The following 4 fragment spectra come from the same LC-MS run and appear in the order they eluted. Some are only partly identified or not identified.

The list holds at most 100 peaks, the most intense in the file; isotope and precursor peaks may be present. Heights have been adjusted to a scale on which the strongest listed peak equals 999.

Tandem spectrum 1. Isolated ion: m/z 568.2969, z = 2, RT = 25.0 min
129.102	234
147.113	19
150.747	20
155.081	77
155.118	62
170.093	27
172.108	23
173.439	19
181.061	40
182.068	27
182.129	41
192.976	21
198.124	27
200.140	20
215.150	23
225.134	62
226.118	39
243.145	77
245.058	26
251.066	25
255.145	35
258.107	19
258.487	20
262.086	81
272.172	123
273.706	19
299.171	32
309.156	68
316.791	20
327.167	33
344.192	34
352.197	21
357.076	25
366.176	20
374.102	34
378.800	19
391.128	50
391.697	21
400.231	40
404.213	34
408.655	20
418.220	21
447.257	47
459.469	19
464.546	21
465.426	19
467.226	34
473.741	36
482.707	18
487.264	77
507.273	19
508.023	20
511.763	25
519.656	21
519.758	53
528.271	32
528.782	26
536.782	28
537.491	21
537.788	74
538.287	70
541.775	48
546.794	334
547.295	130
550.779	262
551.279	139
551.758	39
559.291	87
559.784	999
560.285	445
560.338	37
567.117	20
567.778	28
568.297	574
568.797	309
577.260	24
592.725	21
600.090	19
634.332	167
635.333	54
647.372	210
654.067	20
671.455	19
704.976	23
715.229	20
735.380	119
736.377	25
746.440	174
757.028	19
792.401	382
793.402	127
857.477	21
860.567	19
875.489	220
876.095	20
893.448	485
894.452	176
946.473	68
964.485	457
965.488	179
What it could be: not identified
A peptide near this m/z would explain some peaks: NM[+15.9949]EVSIQTAK (2+, m/z 568.79): y_1 147.113, b_2 262.086, b_3 391.128, y_4 447.257, y_5 560.338, y_6 647.372, y_7 746.440, y_8 875.489

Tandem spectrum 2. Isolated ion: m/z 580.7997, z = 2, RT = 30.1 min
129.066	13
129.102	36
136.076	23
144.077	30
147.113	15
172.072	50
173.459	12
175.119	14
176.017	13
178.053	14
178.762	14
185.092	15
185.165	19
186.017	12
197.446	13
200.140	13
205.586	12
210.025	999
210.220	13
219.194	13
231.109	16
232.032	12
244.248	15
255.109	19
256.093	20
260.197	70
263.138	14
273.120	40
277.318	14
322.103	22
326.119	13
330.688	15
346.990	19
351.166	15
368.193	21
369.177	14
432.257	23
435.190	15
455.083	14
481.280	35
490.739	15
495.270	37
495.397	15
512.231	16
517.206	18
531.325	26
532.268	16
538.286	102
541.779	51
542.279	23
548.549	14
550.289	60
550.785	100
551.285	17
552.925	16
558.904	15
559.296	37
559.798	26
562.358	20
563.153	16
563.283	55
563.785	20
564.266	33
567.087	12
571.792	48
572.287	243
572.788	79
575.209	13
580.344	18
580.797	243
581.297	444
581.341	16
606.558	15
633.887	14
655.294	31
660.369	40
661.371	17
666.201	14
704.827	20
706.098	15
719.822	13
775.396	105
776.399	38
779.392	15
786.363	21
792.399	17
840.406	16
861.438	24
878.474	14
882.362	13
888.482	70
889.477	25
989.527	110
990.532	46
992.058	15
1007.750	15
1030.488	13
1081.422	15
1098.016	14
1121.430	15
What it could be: no peptide assigned

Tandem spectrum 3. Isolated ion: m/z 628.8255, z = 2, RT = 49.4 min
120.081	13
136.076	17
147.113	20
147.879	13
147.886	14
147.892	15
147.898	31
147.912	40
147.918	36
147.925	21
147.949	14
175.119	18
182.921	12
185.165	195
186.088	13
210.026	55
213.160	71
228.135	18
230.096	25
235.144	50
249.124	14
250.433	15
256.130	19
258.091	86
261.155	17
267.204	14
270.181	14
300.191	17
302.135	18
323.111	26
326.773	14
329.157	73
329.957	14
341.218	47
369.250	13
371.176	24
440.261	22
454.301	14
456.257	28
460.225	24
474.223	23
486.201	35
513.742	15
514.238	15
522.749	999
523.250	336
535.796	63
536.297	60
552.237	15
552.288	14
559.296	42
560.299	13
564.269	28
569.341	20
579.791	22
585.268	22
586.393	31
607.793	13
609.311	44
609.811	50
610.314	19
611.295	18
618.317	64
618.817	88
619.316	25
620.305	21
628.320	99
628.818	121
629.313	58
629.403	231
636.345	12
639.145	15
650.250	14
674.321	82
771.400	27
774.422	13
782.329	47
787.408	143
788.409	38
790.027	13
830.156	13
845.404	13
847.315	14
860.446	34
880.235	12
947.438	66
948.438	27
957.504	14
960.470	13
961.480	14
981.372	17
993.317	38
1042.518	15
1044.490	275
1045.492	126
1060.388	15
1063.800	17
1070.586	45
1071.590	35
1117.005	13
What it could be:
1) VIPC[+57.0215]LDVNNGR [almost certain]
Chemical formula: C52H89N17O17S; Organism: Dehalococcoides mccartyi
Fragment matches:
175.119,y_1
185.165,a_2
213.160,b_2
230.096,internal PC[+57.0215]-CO
258.091,internal PC[+57.0215]
329.157,y_3-NH3
371.176,internal IPC[+57.0215]
460.225,y_4
474.223,y_8 2+
486.201,internal PC[+57.0215]LD
513.742,y_9-H2O 2+
514.238,y_9-NH3 2+
522.749,y_9 2+
523.250,y_9 2+ M+1
559.296,y_5
560.299,y_5 M+1
585.268,internal PC[+57.0215]LDV
674.321,y_6
787.408,y_7
788.409,y_7 M+1
947.438,y_8
948.438,y_8 M+1
1044.490,y_9
1045.492,y_9 M+1

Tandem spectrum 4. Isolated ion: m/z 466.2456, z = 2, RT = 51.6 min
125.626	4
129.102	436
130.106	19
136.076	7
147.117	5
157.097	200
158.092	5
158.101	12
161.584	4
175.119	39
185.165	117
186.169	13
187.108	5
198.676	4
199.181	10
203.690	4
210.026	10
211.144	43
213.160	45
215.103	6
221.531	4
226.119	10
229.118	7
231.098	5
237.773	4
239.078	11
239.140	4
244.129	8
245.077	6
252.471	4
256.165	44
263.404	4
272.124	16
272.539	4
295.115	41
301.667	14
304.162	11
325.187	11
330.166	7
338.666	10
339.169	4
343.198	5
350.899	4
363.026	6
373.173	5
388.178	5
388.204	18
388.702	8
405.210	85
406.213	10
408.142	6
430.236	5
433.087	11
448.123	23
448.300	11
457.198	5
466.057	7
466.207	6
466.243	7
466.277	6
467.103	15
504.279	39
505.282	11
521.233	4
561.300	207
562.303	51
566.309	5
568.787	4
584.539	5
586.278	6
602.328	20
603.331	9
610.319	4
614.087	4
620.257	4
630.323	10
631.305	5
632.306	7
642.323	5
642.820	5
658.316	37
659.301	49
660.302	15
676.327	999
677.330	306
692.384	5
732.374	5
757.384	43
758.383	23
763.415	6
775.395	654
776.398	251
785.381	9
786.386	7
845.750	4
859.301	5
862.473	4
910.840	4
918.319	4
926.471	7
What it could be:
1) GVSPSSEIR [less likely]
Fragment matches:
129.102,a_2
130.106,a_2 M+1
157.097,b_2
158.092,y_1-NH3
158.101,b_2 M+1
175.119,y_1
187.108,internal VS
226.119,b_3-H2O
244.129,b_3
272.124,internal SPS
330.166,internal SEI
388.204,y_7 2+
388.702,y_7 2+ M+1
504.279,y_4
505.282,y_4 M+1
775.395,y_7
776.398,y_7 M+1

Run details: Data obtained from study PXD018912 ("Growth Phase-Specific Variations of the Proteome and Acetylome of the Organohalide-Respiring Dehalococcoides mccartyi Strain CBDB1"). Sampled organism(s): Dehalococcoides mccartyi CBDB1. Urea lysis with freeze/thaw and sonication, DTT/IAA, trypsin digestion, C18 desalting; acetyl-lysine peptides enriched with PTMScan antibody beads; nanoLC C18 100 min gradient, Orbitrap Fusion or Q Exactive HF, HCD data-dependent acquisition. Recorded for this sample: strain: CBDB1; material: cells; medium: carbonate-buffered synthetic medium with acetate, hydrogen and 1,2,3-trichlorobenzene. Proteolytic enzyme: trypsin.